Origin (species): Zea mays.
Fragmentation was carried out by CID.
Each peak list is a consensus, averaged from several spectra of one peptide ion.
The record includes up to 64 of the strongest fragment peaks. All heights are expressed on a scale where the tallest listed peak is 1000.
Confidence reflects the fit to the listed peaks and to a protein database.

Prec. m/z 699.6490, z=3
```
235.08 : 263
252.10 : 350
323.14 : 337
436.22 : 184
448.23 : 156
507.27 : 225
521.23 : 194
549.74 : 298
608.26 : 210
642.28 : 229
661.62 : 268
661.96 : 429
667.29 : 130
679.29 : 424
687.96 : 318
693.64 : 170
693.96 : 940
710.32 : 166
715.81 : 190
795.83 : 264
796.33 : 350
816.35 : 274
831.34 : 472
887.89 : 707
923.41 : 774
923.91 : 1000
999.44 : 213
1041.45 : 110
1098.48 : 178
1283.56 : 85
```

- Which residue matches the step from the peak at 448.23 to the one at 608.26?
  Between the peaks lies a gap of 160.03, matching cysteine (C) with carbamidomethylation, for which the residue mass is 160.03.

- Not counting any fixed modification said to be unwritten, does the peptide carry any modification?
  Yes, it has carbamidomethylation on C6 and carbamidomethylation on C16.

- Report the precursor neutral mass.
  2095.925 Da, which is the difference m/z − 1.00728 multiplied by 3.

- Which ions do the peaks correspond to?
  y4 = 448.23 | y5 = 608.26 | y6 = 679.29 | y7 = 816.35 | y9 = 1041.45 | y9++ = 521.23 | y10 = 1098.48 | y10++ = 549.74 | y13 = 1283.56 | y13++ = 642.28 | y14++ = 715.81 | y15++ = 795.83 | y16++ = 831.34 | y17++ = 887.89 | y18++ = 923.41 | y19+++ = 661.62 | b2 = 252.10 | b3 = 323.14 | b4 = 436.22 | b5 = 507.27 | b6 = 667.29 | b10 = 999.44 | b2-NH3 = 235.08 | b7-H2O = 796.33 | prec-H2O+++ = 693.64 | prec-NH3+++ = 693.96 | y19+++ isotope = 661.96 | y18++ isotope = 923.91

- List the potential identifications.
  NHALAC[+57.0215]FGGAGPQHAC[+57.0215]AMAR
Reliability: high